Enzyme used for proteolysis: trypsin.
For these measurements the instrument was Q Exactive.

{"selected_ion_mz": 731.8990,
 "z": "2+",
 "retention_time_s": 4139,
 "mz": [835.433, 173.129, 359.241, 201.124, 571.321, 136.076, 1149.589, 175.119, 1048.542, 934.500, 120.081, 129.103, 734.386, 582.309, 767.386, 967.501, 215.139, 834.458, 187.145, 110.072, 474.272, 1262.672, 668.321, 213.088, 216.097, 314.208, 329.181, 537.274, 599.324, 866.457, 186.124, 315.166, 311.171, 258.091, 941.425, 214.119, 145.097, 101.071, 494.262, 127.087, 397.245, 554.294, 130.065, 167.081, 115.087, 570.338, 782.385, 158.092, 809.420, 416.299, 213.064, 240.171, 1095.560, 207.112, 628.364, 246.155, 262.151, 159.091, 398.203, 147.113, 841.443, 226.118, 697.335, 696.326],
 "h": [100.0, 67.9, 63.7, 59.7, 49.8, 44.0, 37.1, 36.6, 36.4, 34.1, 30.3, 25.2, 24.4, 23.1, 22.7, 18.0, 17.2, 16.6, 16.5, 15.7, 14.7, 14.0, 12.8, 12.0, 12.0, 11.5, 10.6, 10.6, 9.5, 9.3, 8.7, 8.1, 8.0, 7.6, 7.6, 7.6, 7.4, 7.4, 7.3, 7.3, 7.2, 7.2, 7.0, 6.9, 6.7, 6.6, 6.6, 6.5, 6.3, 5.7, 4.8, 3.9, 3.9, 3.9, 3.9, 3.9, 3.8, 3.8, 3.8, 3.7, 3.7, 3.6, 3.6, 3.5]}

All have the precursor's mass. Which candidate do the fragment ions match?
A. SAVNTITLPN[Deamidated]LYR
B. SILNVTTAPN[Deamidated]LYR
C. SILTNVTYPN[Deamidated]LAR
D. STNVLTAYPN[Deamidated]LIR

SILTNVTYPN[Deamidated]LAR, labeled C. Count the b and y ions that match: 1 for A, 8 for B, 14 for C and 1 for D.

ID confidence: secure, 99%
Annotated peaks: 835.433 -> y7 | 173.129 -> a2 | 359.241 -> y3 | 201.124 -> b2 | 571.321 -> y5 | 136.076 -> immonium Y | 1149.589 -> y10 | 175.119 -> y1 | 1048.542 -> y9 | 934.500 -> y8 | 734.386 -> y6 | 215.139 -> LT internal | 187.145 -> LT-CO internal | 474.272 -> y4 | 1262.672 -> y11 | 213.088 -> PN[Deamidated] internal | 216.097 -> TN internal | 314.208 -> b3 | 329.181 -> LTN internal | 186.124 -> NV-CO internal | 315.166 -> TNV internal | 311.171 -> LTN-H2O internal | 214.119 -> NV internal | 397.245 -> b4-H2O | 554.294 -> y5-NH3 | 158.092 -> y1-NH3 | 628.364 -> b6 | 246.155 -> y2